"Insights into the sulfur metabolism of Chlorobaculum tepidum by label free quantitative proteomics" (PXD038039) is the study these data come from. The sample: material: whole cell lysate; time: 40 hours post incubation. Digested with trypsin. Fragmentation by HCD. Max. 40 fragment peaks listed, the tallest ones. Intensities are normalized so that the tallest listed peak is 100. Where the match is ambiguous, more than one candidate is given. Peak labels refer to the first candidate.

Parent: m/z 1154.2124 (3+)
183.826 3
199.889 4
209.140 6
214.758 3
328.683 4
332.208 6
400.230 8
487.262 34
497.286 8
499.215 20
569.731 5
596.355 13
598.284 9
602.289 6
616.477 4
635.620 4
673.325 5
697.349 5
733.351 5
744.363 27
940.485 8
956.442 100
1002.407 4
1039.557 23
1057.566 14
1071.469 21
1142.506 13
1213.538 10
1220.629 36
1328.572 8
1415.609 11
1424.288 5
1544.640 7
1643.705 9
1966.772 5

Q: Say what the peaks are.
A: 400.23 -> y4 | 487.26 -> y5 +S | 602.29 -> y6 +D | 673.33 -> y7 +A | 744.36 -> y8 +A | 956.44 -> y10 +PD | 1071.47 -> y11 +D | 1142.51 -> y12 +A | 1213.54 -> y13 +A | 1328.57 -> y14 +D | 1415.61 -> y15 +S | 1544.64 -> y16 +E | 1643.71 -> y17 +V | 497.29 -> b4 | 596.36 -> b5 +V | 1057.57 -> b10 | 1220.63 -> b11 +Y | 332.21 -> b3-H2O | 940.49 -> b9-H2O | 1039.56 -> b10-H2O | 209.14 -> a2 | 499.22 -> internal-PASGGE

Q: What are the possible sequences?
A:
  HVLFVSSTSVYPASGGEVVESDAADPDAADSPAGR	firm

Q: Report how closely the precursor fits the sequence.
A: Since the calculated m/z is 1154.2095, the error works out to +2.5 ppm.

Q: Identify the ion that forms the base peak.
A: Ion: y10. m/z: 956.442. Corresponds to the last 10 residues (PDAADSPAGR), charge 1+.